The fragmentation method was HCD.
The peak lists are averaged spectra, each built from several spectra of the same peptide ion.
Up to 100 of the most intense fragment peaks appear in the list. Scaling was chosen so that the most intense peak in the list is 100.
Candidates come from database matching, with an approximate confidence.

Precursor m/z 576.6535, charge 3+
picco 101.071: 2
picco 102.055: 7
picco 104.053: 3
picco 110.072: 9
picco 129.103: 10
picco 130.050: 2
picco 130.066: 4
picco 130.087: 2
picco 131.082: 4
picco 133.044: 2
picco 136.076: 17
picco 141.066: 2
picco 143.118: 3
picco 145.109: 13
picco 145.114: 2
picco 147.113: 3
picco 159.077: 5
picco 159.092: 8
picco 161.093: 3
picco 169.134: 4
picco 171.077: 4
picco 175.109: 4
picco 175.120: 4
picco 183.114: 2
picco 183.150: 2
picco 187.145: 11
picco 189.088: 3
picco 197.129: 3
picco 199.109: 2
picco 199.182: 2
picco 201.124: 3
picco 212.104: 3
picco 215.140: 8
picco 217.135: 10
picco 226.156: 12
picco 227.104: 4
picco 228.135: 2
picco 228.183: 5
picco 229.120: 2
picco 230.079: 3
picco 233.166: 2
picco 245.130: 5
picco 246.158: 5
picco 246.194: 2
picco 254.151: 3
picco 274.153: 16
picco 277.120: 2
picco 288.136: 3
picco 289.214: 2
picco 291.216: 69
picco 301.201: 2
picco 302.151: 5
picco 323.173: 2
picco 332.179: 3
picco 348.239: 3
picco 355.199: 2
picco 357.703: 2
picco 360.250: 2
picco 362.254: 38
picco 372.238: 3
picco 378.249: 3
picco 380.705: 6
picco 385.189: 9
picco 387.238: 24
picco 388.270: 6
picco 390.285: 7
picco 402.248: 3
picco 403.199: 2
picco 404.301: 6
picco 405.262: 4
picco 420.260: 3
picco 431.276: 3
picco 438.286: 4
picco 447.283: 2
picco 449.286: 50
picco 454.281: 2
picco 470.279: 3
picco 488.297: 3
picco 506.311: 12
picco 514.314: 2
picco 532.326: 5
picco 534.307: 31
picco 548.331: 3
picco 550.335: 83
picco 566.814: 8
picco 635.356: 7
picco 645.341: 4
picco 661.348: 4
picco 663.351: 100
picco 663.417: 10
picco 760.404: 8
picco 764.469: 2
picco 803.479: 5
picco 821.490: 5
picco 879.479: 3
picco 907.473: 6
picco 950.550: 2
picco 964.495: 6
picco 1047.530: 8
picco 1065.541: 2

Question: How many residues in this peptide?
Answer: The peptide has 13 residues.

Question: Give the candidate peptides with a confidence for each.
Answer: [iTRAQ4plex]-ELFEPFGTITSAK[iTRAQ4plex]
Match confidence: 0.99
Lower-ranked matches: nothing close

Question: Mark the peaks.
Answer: 102.055 [imm(E)]; 131.082 [int GT-28]; 141.066 [int GT-18]; 145.109 [cleaved tag]; 159.077 [int GT]; 161.093 [int TS-28]; 171.077 [int TS-18]; 187.145 [int TI-28]; 189.088 [int TS]; 197.129 [int TI-18]; 199.109 [int EP-28]; 215.140 [int TI]; 217.135 [int PF-28]; 227.104 [int EP]; 245.130 [int PF]; 246.158 [a1]; 274.153 [b1]; 277.120 [int FE]; 291.216 [y1]; 302.151 [int PFG]; 362.254 [y2]; 387.238 [b2]; 403.199 [int PFGT]; 431.276 [y3-18]; 449.286 [y3]; 506.311 [a3]; 532.326 [y4-18]; 534.307 [b3]; 550.335 [y4]; 635.356 [a4]; 645.341 [b4-18]; 663.351 [b4]; 663.417 [y5]; 760.404 [b5]; 764.469 [y6]; 803.479 [y7-18]; 821.490 [y7]; 879.479 [a6]; 907.473 [b6]; 950.550 [y8-18]; 964.495 [b7]; 1047.530 [b8-18]; 1065.541 [b8]

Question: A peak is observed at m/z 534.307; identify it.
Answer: Identity of m/z 534.307: b3 - the first 3 residues (ELF), charge 1+.

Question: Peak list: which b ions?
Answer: b1, b2, b3, b4, b5, b6, b7 and b8.

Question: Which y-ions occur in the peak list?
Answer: y1, y2, y3, y4, y5, y6 and y7.